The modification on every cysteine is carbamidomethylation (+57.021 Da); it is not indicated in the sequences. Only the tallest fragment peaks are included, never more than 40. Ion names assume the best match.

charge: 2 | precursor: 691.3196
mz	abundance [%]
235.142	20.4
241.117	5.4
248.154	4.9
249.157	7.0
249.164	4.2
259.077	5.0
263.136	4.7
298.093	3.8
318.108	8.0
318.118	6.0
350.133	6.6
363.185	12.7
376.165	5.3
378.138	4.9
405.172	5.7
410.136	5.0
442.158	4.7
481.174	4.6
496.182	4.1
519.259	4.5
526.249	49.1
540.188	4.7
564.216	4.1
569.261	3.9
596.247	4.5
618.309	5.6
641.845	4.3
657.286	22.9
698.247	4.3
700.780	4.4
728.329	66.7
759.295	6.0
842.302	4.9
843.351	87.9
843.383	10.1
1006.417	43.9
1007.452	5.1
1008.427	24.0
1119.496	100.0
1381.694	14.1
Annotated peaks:
235.142	a2
263.136	b2
318.108	internal-DAM
350.133	internal-YDA
363.185	y3
410.136	internal-MYD
481.174	internal-YDAM
526.249	y4
657.286	y5
728.329	y6
843.351	y7
1006.417	y8
1119.496	y9
Proposed sequence: YVLYDAMYDTK, near certain
Mods: none | Backbone bonds with an ion: 7 of 10 | Measured neutral mass: 1380.625 Da

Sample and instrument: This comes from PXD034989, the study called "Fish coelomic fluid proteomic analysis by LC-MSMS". Cleaved with trypsin. Spectra were acquired on timsTOF Pro.